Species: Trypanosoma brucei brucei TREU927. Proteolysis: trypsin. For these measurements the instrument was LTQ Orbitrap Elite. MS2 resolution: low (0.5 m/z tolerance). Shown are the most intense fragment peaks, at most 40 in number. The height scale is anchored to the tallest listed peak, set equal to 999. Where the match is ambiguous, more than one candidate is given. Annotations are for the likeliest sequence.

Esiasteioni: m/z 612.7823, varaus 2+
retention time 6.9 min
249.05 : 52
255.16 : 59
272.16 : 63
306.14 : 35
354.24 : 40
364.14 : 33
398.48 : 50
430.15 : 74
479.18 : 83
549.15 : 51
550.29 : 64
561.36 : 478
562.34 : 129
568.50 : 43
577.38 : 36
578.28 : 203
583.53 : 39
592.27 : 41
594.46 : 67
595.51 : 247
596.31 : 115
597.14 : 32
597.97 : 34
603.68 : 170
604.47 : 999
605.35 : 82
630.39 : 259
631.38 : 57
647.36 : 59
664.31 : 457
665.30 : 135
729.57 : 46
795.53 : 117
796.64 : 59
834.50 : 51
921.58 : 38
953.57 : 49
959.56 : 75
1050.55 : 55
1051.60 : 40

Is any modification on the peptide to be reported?
No.

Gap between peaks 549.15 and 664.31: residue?
The residue matching the gap of 115.16 is aspartate (D), residue mass 115.03.

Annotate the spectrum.
561.36: y(5); 953.57: y(8); 272.16: b(2); 549.15: b(4); 664.31: b(5); 834.50: b(7); 921.58: b(8); 255.16: b(2)-NH3; 647.36: b(5)-NH3; 603.68: p-H2O 2+; 562.34: y(5) iso1; 665.30: b(5) iso1

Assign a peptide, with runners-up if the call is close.
RDNYDGLSER - 99%

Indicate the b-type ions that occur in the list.
b2, b4, b5, b7 and b8.

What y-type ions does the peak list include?
y5 and y8.

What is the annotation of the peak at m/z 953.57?
The annotation at m/z 953.57 is y(8), which stands for the last 8 residues (NYDGLSER), charge 1+.